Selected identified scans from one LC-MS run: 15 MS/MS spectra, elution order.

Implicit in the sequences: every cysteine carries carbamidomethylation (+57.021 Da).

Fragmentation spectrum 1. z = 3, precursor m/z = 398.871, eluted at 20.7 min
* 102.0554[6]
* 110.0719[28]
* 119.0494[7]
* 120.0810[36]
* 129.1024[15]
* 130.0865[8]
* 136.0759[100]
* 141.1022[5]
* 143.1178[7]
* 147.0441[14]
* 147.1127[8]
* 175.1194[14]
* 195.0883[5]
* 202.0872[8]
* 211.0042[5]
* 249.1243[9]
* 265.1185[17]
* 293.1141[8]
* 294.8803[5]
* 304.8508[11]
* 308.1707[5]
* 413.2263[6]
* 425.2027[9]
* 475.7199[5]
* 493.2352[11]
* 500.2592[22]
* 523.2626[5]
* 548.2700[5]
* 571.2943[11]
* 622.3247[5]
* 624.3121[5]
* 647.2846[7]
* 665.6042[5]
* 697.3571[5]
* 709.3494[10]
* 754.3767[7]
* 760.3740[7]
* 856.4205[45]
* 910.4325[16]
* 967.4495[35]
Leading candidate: HGLTNTASHTR
P(correct): 99%
Observed mass: 1193.591 Da
Ion assignments:
immonium H: 110.0719
y1: 175.1194
b2: 195.0883
b3: 308.1707
y3: 413.2263
y4: 500.2592
b5: 523.2626
y5: 571.2943
b6: 624.3121

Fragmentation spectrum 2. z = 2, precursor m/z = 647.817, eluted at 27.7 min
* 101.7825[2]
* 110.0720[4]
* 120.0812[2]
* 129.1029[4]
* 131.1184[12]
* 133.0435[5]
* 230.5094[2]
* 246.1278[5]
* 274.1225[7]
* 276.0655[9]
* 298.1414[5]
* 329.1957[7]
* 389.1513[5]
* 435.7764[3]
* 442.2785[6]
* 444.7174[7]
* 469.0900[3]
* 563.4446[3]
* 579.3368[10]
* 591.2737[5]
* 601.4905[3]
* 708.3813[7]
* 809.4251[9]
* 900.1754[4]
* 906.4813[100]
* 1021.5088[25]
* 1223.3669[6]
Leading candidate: LCDPTEHLGPR
P(correct): 99%
Observed mass: 1293.619 Da
Ion assignments:
immonium H: 110.0720
immonium C(cam): 133.0435
a2: 246.1278
b2: 274.1225
int. CD: 276.0655
y3: 329.1957
b3: 389.1513
y4: 442.2785
y5: 579.3368
y10^2: 591.2737
y6: 708.3813
y7: 809.4251
y8: 906.4813
y9: 1021.5088

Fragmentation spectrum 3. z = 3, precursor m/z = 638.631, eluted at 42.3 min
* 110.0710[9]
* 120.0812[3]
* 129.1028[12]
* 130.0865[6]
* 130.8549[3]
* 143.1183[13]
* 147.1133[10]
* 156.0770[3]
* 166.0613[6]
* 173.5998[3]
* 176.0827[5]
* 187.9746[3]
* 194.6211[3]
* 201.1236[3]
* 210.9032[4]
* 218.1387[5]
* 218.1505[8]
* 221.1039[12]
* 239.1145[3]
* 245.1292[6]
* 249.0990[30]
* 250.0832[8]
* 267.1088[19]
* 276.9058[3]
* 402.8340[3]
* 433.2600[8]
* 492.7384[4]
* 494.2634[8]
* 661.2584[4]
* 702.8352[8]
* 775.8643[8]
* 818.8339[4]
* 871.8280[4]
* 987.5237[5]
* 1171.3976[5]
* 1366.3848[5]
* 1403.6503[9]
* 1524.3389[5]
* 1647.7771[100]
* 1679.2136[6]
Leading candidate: EHPFWDDQRVEQEAK
P(correct): 90%
Observed mass: 1912.871 Da
Ion assignments:
immonium H: 110.0710
immonium F: 120.0812
y1-18: 129.1028
y1-17: 130.0865
y1: 147.1133
y2-17: 201.1236
y2: 218.1505
a2: 239.1145
int. PF: 245.1292
b2-18: 249.0990
b2: 267.1088
y8^2: 494.2634
int. PFWDD: 661.2584
y12^2: 775.8643
y8: 987.5237
y11: 1403.6503
y13: 1647.7771

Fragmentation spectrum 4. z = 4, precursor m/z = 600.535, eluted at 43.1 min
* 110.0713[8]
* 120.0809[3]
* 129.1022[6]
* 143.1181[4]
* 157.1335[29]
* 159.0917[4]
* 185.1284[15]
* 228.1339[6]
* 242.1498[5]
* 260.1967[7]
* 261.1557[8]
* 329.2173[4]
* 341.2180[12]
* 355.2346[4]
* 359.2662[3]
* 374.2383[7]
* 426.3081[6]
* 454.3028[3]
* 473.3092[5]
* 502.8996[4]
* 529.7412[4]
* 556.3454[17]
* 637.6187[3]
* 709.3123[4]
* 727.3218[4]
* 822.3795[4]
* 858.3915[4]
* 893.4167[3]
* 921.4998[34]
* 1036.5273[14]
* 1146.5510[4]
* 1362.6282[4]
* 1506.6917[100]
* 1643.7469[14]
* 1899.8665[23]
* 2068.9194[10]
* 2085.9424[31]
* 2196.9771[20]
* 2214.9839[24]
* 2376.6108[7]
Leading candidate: ALEWNAAHPEEDDGGQPRPPGR
P(correct): 90%
Observed mass: 2398.111 Da
Ion assignments:
immonium H: 110.0713
a2: 157.1335
immonium W: 159.0917
b2: 185.1284
y14^3: 502.8996
y15^2: 822.3795
b8: 893.4167
y9: 921.4998
y10: 1036.5273
y14: 1506.6917
y15: 1643.7469
y18: 1899.8665
y19-17: 2068.9194
y19: 2085.9424
y20-18: 2196.9771
y20: 2214.9839

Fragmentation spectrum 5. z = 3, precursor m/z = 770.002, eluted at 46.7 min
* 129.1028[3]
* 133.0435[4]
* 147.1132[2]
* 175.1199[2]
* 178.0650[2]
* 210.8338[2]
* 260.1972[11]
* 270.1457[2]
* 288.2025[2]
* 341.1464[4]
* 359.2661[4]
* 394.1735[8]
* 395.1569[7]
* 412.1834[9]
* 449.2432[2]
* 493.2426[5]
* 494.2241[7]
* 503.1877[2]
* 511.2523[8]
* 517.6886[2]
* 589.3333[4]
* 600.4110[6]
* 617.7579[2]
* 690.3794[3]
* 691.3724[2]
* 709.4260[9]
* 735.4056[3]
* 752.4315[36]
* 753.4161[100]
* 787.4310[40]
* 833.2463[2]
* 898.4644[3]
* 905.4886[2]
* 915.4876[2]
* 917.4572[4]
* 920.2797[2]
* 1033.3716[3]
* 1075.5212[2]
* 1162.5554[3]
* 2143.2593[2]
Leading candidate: CGGCCTHSLLSCQPTATEIR
P(correct): 99%
Observed mass: 2306.984 Da
Ion assignments:
a1: 133.0435
y1: 175.1199
int. PTA: 270.1457
y2: 288.2025
y8-18^2: 449.2432
y5: 589.3333
y6: 690.3794
y7: 787.4310
b7: 833.2463
y8-17: 898.4644
y8: 915.4876
b8: 920.2797
b9: 1033.3716
y9: 1075.5212
y10: 1162.5554

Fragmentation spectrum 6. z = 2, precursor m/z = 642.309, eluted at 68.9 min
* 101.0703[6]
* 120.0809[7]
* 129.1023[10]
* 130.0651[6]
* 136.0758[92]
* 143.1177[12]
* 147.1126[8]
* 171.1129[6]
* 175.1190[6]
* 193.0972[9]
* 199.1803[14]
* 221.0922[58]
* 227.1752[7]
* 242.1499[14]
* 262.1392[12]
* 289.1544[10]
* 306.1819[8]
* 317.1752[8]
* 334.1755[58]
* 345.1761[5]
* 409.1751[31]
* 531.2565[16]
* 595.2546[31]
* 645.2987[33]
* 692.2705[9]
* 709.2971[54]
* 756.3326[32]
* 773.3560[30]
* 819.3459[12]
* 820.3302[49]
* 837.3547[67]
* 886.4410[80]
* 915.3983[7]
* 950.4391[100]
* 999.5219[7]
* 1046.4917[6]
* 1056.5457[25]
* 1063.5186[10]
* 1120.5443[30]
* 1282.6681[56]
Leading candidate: YGILQNWM[+15.9949]DK
P(correct): 99%
Observed mass: 1282.603 Da
Ion assignments:
immonium Q: 101.0703
y1-18: 129.1023
immonium Y: 136.0758
int. GI-28: 143.1177
y1: 147.1126
int. GI: 171.1129
a2: 193.0972
int. IL-28: 199.1803
b2: 221.0922
int. IL: 227.1752
int. LQ: 242.1499
y2: 262.1392
a3: 306.1819
b3: 334.1755
y3-64: 345.1761
y3: 409.1751
y4-64: 531.2565
y4: 595.2546
y5-64: 645.2987
y5-17: 692.2705
y5: 709.2971
y6-64: 773.3560
y6-18: 819.3459
y6-17: 820.3302
y6: 837.3547
y7-64: 886.4410
y7: 950.4391
y8-64: 999.5219
y8-17: 1046.4917
y9-64: 1056.5457
y8: 1063.5186
y9: 1120.5443

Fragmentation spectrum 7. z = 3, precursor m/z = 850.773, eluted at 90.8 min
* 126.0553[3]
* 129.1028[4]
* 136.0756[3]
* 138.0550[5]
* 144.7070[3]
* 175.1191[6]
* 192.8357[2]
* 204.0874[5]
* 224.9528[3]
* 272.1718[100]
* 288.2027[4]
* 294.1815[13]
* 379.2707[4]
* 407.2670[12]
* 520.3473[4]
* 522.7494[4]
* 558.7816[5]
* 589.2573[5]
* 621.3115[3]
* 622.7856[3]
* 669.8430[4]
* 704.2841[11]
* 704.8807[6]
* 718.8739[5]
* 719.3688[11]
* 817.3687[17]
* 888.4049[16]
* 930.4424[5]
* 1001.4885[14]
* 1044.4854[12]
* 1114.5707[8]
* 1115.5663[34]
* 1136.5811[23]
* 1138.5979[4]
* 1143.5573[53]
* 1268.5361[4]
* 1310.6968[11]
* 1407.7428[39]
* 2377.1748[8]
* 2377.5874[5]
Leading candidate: FGQTQRPDNVPPVIIALDSDDPR
P(correct): 99%
Observed mass: 2549.297 Da
Ion assignments:
y1: 175.1191
y2: 272.1718
int. VPP: 294.1815
int. PPVI: 407.2670
int. PPVII: 520.3473
b9^2: 522.7494
y5: 589.2573
y6: 704.2841
b13^2: 718.8739
y7: 817.3687
y8: 888.4049
b8: 930.4424
y9: 1001.4885
b9: 1044.4854
y10: 1114.5707
a10: 1115.5663
b10: 1143.5573
y12: 1310.6968
y13: 1407.7428

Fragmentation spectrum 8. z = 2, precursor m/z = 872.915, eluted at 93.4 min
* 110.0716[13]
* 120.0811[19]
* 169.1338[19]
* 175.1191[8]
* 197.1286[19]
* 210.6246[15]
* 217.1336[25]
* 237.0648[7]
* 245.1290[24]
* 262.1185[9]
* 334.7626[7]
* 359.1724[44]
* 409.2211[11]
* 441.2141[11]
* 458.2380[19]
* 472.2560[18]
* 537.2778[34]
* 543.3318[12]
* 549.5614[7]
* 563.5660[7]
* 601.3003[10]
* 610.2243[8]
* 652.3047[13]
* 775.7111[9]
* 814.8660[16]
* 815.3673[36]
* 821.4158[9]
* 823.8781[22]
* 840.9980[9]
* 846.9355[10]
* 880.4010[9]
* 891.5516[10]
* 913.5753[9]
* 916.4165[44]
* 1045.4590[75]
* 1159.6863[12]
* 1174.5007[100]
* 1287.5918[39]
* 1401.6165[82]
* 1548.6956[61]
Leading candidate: VPFNLEETYDQSFR
P(correct): 99%
Observed mass: 1743.815 Da
Ion assignments:
immonium F: 120.0811
a2: 169.1338
y1: 175.1191
b2: 197.1286
int. PF-28: 217.1336
int. PF: 245.1290
int. FN: 262.1185
int. PFN: 359.1724
y3: 409.2211
b4-17: 441.2141
b4: 458.2380
int. PFNL: 472.2560
y4: 537.2778
int. PFNLE: 601.3003
y5: 652.3047
y13-17^2: 814.8660
y6: 815.3673
y7: 916.4165
y8: 1045.4590
y9: 1174.5007
y10: 1287.5918
y11: 1401.6165
y12: 1548.6956

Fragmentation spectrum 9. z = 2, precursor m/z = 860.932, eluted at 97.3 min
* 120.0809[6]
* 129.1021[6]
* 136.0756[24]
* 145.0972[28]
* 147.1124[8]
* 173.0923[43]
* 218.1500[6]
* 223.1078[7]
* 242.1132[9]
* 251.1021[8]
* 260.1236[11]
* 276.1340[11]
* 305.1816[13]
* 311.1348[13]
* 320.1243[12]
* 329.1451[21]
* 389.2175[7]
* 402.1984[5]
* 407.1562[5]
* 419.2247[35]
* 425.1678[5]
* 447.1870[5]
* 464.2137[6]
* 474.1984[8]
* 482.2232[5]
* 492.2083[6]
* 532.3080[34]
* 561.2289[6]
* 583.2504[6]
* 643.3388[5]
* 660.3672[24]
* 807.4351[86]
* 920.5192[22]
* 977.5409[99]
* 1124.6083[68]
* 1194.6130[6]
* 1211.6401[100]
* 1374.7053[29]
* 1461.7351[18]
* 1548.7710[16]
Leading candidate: TASSYSFGIFQINSAK
P(correct): 99%
Observed mass: 1719.849 Da
Ion assignments:
immonium F: 120.0809
y1-18: 129.1021
immonium Y: 136.0756
a2: 145.0972
y1: 147.1124
b2: 173.0923
y2: 218.1500
int. SY-28: 223.1078
b3-18: 242.1132
int. SY: 251.1021
b3: 260.1236
int. FQ: 276.1340
y3: 305.1816
b4-18: 329.1451
int. IFQ: 389.2175
y4-17: 402.1984
y4: 419.2247
int. SSYS: 425.1678
b5-18: 492.2083
y5: 532.3080
y6-17: 643.3388
y6: 660.3672
y7: 807.4351
y8: 920.5192
y9: 977.5409
y10: 1124.6083
y11-17: 1194.6130
y11: 1211.6401
y12: 1374.7053
y13: 1461.7351
y14: 1548.7710

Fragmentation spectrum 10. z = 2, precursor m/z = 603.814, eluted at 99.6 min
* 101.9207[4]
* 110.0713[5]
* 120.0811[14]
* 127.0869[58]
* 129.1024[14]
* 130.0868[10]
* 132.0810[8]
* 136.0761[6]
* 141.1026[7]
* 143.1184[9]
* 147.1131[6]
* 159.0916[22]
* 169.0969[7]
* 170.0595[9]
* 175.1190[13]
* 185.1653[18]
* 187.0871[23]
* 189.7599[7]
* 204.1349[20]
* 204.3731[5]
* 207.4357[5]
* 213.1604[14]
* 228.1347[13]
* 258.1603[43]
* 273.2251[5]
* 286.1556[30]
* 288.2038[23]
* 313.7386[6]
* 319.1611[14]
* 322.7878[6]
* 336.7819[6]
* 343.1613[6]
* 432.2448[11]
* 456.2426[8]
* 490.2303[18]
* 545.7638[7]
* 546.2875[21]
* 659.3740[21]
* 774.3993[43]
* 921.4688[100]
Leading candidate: VWFDINIDGK
P(correct): 99%
Observed mass: 1205.613 Da
Ion assignments:
immonium F: 120.0811
y1-18: 129.1024
y1-17: 130.0868
y1: 147.1131
immonium W: 159.0916
y2: 204.1349
int. IN: 228.1347
a2: 258.1603
b2: 286.1556
y3: 319.1611
int. DIN: 343.1613
y4: 432.2448
int. DINI: 456.2426
int. FDIN: 490.2303
y9-17^2: 545.7638
y5: 546.2875
y6: 659.3740
y7: 774.3993
y8: 921.4688

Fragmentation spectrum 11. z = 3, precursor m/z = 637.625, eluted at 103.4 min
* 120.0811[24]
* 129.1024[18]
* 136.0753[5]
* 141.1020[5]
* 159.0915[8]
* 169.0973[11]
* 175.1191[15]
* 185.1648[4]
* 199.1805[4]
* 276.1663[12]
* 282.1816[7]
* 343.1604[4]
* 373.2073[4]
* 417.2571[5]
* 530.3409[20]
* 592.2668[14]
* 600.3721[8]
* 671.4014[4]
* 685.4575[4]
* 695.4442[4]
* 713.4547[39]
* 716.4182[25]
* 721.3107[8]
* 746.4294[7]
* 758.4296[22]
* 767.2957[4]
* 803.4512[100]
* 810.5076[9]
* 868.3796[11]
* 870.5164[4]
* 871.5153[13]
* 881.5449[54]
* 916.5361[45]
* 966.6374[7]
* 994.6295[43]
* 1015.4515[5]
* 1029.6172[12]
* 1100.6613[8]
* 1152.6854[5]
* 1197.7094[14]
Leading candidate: NDIYYQVFFEGGSDTR
P(correct): 90%
Observed mass: 1909.853 Da
Ion assignments:
immonium F: 120.0811
immonium Y: 136.0753
y1: 175.1191
y2: 276.1663
b3: 343.1604
y6: 592.2668
y7: 721.3107
y8: 868.3796
y9: 1015.4515

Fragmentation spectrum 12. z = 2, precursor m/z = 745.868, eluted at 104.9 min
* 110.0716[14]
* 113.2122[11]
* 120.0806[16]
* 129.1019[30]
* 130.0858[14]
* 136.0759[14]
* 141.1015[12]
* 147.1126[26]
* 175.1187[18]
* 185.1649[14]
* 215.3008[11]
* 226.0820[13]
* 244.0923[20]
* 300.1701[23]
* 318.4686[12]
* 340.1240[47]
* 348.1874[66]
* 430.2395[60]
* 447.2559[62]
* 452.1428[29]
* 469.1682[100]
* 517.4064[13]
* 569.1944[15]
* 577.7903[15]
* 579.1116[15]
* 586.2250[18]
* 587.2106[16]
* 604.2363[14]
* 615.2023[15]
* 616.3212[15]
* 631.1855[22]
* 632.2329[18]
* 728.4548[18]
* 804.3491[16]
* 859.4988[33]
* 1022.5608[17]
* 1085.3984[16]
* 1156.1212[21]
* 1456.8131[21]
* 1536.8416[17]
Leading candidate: [-17.0265]-QNNEYIWIVSNK
P(correct): 99%
Observed mass: 1489.721 Da
Ion assignments:
y1-18: 129.1019
y1-17: 130.0858
immonium Y: 136.0759
y1: 147.1126
b2: 226.0820
int. NE: 244.0923
int. IW: 300.1701
b3: 340.1240
y3: 348.1874
y4: 447.2559
b4-17: 452.1428
b4: 469.1682
a5: 604.2363
b5-17: 615.2023
b5: 632.2329
y7: 859.4988
y8: 1022.5608

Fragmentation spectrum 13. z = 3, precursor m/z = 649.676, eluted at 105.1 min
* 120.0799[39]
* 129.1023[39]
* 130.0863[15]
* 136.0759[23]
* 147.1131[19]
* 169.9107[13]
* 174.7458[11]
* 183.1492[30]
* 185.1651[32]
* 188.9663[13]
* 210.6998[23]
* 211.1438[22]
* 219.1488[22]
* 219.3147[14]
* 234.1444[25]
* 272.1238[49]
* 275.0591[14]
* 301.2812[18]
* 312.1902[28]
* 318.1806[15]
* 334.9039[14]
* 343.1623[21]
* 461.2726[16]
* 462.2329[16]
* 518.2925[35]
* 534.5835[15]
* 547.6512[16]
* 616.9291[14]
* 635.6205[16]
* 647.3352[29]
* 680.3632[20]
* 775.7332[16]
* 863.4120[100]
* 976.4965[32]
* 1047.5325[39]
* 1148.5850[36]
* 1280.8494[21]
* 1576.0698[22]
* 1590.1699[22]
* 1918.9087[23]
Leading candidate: GDVAFVPLTALSEEGVQSK
P(correct): 99%
Observed mass: 1946.006 Da
Ion assignments:
immonium F: 120.0799
y1-18: 129.1023
y1-17: 130.0863
y1: 147.1131
int. PL-28: 183.1492
int. PL: 211.1438
y2: 234.1444
b3: 272.1238
int. PLT: 312.1902
int. VAF: 318.1806
b4: 343.1623
y4: 461.2726
y5: 518.2925
y6: 647.3352
y8: 863.4120
y9: 976.4965
y10: 1047.5325
y11: 1148.5850

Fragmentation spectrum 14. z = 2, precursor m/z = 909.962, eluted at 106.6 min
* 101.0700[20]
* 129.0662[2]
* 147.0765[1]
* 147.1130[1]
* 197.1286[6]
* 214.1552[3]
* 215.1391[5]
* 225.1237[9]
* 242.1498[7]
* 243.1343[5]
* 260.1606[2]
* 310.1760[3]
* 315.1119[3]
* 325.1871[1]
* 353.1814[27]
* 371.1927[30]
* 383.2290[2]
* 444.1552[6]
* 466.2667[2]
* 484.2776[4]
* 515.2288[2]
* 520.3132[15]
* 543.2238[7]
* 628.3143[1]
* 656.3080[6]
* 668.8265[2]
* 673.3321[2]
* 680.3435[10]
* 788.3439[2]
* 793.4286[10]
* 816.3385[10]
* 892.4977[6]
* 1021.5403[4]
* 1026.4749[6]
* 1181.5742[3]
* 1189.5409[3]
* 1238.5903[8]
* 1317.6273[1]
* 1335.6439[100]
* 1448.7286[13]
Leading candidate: ELQLPGCEVLCPLYK
P(correct): 99%
Observed mass: 1817.909 Da
Ion assignments:
immonium Q: 101.0700
y1: 147.1130
int. LQ-28: 214.1552
a2: 215.1391
b2-18: 225.1237
int. LQ: 242.1498
b2: 243.1343
y2: 310.1760
int. PGC: 315.1119
b3-18: 353.1814
b3: 371.1927
int. PGCE: 444.1552
b4-18: 466.2667
b4: 484.2776
y4: 520.3132
int. PGCEV: 543.2238
int. PGCEVL: 656.3080
y5: 680.3435
y6: 793.4286
y7: 892.4977
y8: 1021.5403
y9: 1181.5742
y10: 1238.5903
y11-18: 1317.6273
y11: 1335.6439
y12: 1448.7286

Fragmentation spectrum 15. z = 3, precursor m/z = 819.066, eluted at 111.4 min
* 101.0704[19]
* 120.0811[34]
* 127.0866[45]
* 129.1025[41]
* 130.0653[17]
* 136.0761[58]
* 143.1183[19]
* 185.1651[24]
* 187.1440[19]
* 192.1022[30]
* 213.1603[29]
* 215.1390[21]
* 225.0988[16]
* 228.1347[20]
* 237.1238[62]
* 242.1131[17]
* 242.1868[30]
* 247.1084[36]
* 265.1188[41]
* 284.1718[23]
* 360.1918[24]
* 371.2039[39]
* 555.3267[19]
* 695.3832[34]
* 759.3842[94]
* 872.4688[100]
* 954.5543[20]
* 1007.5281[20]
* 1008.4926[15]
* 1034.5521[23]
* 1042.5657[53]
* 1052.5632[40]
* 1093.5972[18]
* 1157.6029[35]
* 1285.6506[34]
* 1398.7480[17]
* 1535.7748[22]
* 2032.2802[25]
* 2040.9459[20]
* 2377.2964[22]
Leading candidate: YTINDESFSLQDGILGM[+15.9949]ALSHK
P(correct): 90%
Observed mass: 2454.176 Da
Ion assignments:
immonium Q: 101.0704
immonium F: 120.0811
y1-18: 129.1025
immonium Y: 136.0761
int. TI-28: 187.1440
int. TI: 215.1390
int. SH: 225.0988
int. IN: 228.1347
a2: 237.1238
b2-18: 247.1084
b2: 265.1188
y2: 284.1718
b3-18: 360.1918
y3: 371.2039
y5: 555.3267
y7-64: 695.3832
y7: 759.3842
y8: 872.4688
y10: 1042.5657
y11-64: 1093.5972
y11: 1157.6029
y12: 1285.6506
y13: 1398.7480

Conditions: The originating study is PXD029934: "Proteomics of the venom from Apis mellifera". Material from Apis mellifera was analysed. The proteins were cleaved with trypsin. Recorded on Q Exactive HF-X.